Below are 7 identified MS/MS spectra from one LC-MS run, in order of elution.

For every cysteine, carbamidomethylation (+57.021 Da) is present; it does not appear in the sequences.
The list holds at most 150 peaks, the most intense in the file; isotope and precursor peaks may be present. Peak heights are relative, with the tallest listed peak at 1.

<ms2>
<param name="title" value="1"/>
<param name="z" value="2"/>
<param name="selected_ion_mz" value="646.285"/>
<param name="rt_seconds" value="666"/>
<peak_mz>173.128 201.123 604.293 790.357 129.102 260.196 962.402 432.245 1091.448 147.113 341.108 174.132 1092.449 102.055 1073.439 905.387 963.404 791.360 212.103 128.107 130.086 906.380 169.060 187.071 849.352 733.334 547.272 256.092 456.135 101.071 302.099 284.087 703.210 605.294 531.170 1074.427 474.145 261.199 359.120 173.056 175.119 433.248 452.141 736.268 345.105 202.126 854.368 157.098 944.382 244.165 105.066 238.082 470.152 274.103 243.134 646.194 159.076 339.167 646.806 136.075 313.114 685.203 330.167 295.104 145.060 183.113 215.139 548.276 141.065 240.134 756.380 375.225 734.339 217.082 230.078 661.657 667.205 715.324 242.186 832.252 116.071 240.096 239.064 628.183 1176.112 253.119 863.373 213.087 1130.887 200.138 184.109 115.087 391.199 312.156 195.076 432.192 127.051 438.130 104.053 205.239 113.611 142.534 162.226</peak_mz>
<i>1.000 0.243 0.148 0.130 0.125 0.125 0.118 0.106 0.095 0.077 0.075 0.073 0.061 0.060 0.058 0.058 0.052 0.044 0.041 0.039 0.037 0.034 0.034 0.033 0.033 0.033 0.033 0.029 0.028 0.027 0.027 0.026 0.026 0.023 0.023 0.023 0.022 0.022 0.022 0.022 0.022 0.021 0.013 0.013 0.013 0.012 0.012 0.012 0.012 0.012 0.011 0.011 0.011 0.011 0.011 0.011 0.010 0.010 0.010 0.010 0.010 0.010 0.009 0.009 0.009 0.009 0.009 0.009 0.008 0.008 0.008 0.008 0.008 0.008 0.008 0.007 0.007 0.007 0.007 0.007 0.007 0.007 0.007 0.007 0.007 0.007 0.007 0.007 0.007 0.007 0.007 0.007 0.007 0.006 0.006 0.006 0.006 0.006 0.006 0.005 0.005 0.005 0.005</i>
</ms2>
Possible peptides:
  SIQ[Deamidated]GDGEGDGDLK - almost certain, 99%
Theoretical neutral mass: 1290.5576 Da
From protein: Beta-soluble NSF attachment protein (NAPB, Q9H115)
Observed mass: 1290.555 Da
Assigned peaks: 102.06 (immonium E), 129.10 (y1-H2O), 130.09 (y1-NH3), 145.06 (int(GD-CO)), 147.11 (y1), 159.08 (int(Q[Deamidated]G-CO)), 173.06 (int(GD)), 173.13 (a2), 174.13 (a2 isotope), 183.11 (b2-H2O), 187.07 (int(Q[Deamidated]G)), 201.12 (b2), 202.13 (b2 isotope), 215.14 (int(IQ[Deamidated]-CO)), 230.08 (int(GDG)), 242.19 (y2-H2O), 243.13 (int(IQ[Deamidated])), 260.20 (y2), 261.20 (y2 isotope), 302.10 (int(Q[Deamidated]GD)), 312.16 (b3-H2O), 330.17 (b3), 345.11 (int(GDGD)), 359.12 (int(Q[Deamidated]GDG)), 375.23 (y3), 432.25 (y4), 433.25 (y4 isotope), 547.27 (y5), 548.28 (y5 isotope), 604.29 (y6), 605.29 (y6 isotope), 715.32 (y7-H2O), 733.33 (y7), 734.34 (y7 isotope), 790.36 (y8), 791.36 (y8 isotope), 905.39 (y9), 962.40 (y10), 963.40 (y10 isotope), 1073.44 (y11-H2O), 1074.43 (y11-NH3), 1091.45 (y11), 1092.45 (y11 isotope)

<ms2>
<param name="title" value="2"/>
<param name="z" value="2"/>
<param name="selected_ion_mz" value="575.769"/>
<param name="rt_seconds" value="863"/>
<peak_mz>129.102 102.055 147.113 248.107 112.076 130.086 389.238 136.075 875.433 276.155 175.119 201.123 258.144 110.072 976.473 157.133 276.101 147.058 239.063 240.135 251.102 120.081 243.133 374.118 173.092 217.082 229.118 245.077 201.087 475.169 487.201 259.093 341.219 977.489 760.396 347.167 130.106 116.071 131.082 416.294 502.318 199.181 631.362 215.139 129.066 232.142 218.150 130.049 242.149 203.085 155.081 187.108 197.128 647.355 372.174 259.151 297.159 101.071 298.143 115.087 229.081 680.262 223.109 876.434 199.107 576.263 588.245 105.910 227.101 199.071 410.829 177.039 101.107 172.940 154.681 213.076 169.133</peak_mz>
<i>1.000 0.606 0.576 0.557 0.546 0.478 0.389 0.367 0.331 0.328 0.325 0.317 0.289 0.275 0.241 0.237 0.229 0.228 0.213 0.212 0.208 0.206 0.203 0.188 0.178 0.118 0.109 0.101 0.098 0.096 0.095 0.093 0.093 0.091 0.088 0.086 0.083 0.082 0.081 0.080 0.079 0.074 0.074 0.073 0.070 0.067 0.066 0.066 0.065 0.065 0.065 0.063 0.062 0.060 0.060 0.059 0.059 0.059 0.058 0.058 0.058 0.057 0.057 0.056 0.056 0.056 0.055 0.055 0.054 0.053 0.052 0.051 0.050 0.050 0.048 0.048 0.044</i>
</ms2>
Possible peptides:
  [Carbamyl]-MTDEEILEK - almost certain, 99%
Theoretical neutral mass: 1149.5224 Da
From protein: Serine/threonine-protein kinase PAK 3 (PAK3, O75914)
Observed mass: 1149.523 Da
Assigned peaks: 101.11 (immonium K), 102.06 (immonium E), 129.10 (y1-H2O), 130.09 (y1-NH3), 130.11 (y1-H2O isotope), 147.06 (a1), 147.11 (y1), 248.11 (a2), 258.14 (y2-H2O), 276.10 (b2), 276.16 (y2), 372.17 (int(EEI)), 374.12 (int(DEE)), 389.24 (y3), 475.17 (int(TDEE)), 487.20 (int(DEEI)), 502.32 (y4), 631.36 (y5), 760.40 (y6), 875.43 (y7), 876.43 (y7 isotope), 976.47 (y8)

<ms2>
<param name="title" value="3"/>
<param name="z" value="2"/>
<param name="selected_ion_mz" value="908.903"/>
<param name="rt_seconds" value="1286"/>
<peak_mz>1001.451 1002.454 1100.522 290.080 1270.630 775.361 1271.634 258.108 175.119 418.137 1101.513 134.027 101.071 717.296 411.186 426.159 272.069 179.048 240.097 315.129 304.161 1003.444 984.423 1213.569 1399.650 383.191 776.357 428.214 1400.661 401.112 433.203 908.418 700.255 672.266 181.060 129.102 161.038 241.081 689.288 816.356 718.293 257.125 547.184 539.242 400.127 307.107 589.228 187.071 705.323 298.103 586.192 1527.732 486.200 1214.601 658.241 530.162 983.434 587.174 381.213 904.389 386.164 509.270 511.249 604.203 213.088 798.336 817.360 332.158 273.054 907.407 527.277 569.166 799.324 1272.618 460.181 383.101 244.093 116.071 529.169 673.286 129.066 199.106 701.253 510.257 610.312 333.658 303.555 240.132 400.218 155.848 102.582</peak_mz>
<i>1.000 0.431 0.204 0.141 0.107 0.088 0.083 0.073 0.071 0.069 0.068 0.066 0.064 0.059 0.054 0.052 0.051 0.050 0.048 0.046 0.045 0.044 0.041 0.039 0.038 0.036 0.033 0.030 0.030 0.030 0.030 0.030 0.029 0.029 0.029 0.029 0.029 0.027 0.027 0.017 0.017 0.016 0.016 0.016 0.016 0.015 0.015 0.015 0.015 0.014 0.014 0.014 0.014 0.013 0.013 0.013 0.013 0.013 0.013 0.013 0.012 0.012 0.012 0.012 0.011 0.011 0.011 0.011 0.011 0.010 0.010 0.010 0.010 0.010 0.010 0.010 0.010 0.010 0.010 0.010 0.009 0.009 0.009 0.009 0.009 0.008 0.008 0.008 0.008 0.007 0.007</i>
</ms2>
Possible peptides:
  CQ[Deamidated]QEGLVPEGGVEEER - almost certain, 99%
Theoretical neutral mass: 1815.7945 Da
From protein: F-box only protein 2 (FBXO2, Q9UK22)
Observed mass: 1815.791 Da
Assigned peaks: 101.07 (immonium Q), 175.12 (y1), 187.07 (int(EG)), 244.09 (int(EGG)), 258.11 (int(Q[Deamidated]Q)), 272.07 (b2-H2O), 273.05 (b2-NH3), 290.08 (b2), 304.16 (y2), 315.13 (int(QEG)), 383.19 (int(VPEG)), 400.13 (b3-H2O), 401.11 (b3-NH3), 418.14 (b3), 428.21 (int(QEGL)), 433.20 (y3), 529.17 (b4-H2O), 530.16 (b4-NH3), 547.18 (b4), 586.19 (b5-H2O), 587.17 (b5-NH3), 604.20 (b5), 689.29 (a6), 700.26 (b6-NH3), 701.25 (b6-NH3 isotope), 717.30 (b6), 718.29 (b6 isotope), 775.36 (y7), 776.36 (y7 isotope), 798.34 (b7-H2O), 799.32 (b7-NH3), 816.36 (b7), 817.36 (b7 isotope), 904.39 (y8), 983.43 (y9-H2O), 984.42 (y9-NH3), 1001.45 (y9), 1002.45 (y9 isotope), 1100.52 (y10), 1270.63 (y12), 1271.63 (y12 isotope), 1399.65 (y13), 1400.66 (y13 isotope), 1527.73 (y14)

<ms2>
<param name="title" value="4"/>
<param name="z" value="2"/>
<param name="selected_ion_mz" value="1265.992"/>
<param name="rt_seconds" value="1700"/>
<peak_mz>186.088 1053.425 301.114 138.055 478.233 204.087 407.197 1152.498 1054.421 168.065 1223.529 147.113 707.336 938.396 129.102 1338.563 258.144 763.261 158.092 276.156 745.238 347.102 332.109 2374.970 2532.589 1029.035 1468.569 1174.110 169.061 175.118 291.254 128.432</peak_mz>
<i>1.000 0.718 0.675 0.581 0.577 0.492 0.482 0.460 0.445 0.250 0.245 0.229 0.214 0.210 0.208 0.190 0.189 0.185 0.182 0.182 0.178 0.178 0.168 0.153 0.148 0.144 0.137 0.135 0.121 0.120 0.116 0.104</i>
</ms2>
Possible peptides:
  [Carbamyl]-NADMSEDMQQDAVDCATQAMEK - highly likely, 90%
Theoretical neutral mass: 2529.9716 Da
From protein: Dynein light chain 2, cytoplasmic (DYNLL2, Q96FJ2)
Observed mass: 2529.969 Da
Assigned peaks: 129.10 (y1-H2O), 147.11 (y1), 258.14 (y2-H2O), 276.16 (y2), 332.11 (int(SED)), 347.10 (int(DCA)), 407.20 (y3), 478.23 (y4), 707.34 (y6), 938.40 (y8), 1053.43 (y9), 1054.42 (y9 isotope), 1152.50 (y10), 1223.53 (y11), 1338.56 (y12)

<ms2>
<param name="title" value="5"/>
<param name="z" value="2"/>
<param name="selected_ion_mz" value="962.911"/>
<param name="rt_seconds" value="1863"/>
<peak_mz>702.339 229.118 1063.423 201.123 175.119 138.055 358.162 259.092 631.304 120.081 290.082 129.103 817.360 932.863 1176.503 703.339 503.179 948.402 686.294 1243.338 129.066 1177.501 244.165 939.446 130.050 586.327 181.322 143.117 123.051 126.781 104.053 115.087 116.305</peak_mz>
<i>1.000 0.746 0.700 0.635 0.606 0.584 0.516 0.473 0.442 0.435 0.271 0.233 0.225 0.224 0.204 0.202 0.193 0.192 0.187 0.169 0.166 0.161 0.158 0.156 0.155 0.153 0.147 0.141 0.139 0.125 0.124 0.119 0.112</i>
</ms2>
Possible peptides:
  VQ[Deamidated]EEFDIDMDAPETER - almost certain, 99%
Theoretical neutral mass: 1923.8044 Da
From protein: Calmodulin regulator protein PCP4 (PCP4, P48539)
Observed mass: 1923.807 Da
Assigned peaks: 104.05 (immonium M), 120.08 (immonium F), 175.12 (y1), 201.12 (a2), 229.12 (b2), 259.09 (int(Q[Deamidated]E)), 358.16 (b3), 631.30 (y5), 702.34 (y6), 703.34 (y6 isotope), 817.36 (y7), 948.40 (y8), 1063.42 (y9), 1176.50 (y10), 1177.50 (y10 isotope)

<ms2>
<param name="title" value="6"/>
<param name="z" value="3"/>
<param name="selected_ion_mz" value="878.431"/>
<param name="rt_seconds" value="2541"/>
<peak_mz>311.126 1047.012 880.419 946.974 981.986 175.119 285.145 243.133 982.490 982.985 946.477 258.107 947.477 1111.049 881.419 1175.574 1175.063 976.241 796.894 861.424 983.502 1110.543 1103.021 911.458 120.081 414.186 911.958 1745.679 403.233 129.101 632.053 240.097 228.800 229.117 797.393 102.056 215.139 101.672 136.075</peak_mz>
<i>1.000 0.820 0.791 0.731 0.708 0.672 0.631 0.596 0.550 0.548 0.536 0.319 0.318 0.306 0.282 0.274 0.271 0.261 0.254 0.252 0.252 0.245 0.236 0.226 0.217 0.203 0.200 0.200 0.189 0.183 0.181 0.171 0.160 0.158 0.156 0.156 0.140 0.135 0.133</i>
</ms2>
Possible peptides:
  [Acetyl]-EIEQEAAVELSQLRDPQHDLDR - highly likely, 90%
Theoretical neutral mass: 2632.2729 Da
From protein: Cytochrome b-c1 complex subunit Rieske, mitochondrial (UQCRFS1, P47985)
Observed mass: 2632.271 Da
Assigned peaks: 102.06 (immonium E), 175.12 (y1), 215.14 (int(IE-CO)), 229.12 (int(VE)), 240.10 (int(EQ-H2O)), 243.13 (int(IE)), 258.11 (int(EQ)), 285.15 (b2), 403.23 (y3), 414.19 (b3), 796.89 (y13++), 797.39 (y13++ isotope), 861.42 (y14++), 880.42 (y7), 881.42 (y7 isotope), 946.48 (y16++), 946.97 (y16++ isotope), 947.48 (y16++ 2nd isotope), 981.99 (y17++), 982.49 (y17++ isotope), 982.99 (y17++ 2nd isotope), 1110.54 (y19++), 1111.05 (y19++ isotope), 1175.06 (y20++), 1175.57 (y20++ isotope)

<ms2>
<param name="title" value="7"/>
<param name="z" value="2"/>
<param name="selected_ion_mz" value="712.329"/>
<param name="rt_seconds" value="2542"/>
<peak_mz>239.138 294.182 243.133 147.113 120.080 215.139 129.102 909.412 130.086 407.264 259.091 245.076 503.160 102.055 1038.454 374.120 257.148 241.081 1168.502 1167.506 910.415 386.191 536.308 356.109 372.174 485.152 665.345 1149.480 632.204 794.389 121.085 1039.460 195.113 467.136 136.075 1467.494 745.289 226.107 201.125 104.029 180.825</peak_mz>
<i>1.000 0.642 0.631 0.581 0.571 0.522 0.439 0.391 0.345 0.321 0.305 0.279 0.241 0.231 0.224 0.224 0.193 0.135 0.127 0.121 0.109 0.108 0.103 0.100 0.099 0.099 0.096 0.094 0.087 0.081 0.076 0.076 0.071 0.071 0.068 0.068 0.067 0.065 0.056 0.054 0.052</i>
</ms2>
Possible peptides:
  [Acetyl]-TLEEDEEELFK - almost certain, 99%
Theoretical neutral mass: 1422.6402 Da
From protein: Ran-specific GTPase-activating protein (RANBP1, P43487)
Observed mass: 1422.643 Da
Assigned peaks: 102.06 (immonium E), 120.08 (immonium F), 121.09 (immonium F isotope), 129.10 (y1-H2O), 130.09 (y1-NH3), 147.11 (y1), 215.14 (int(LE-CO)), 239.14 (b2-H2O), 241.08 (int(EE-H2O)), 243.13 (int(LE)), 245.08 (int(ED)), 257.15 (b2), 259.09 (int(EE)), 294.18 (y2), 356.11 (int(EED-H2O)), 372.17 (int(LEE)), 374.12 (int(EED)), 386.19 (b3), 407.26 (y3), 503.16 (int(EEDE)), 536.31 (y4), 665.35 (y5), 794.39 (y6), 909.41 (y7), 910.42 (y7 isotope), 1038.45 (y8), 1039.46 (y8 isotope), 1149.48 (y9-H2O), 1167.51 (y9), 1168.50 (y9 isotope)

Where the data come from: The specimen is from Homo sapiens. Recorded for this sample: run type: fraction series; material: post-mortem brain tissue; clinical group: dementia; fraction: ERLIC fraction 19. Proteins were cut into peptides with trypsin. Which fragmentation method? HCD.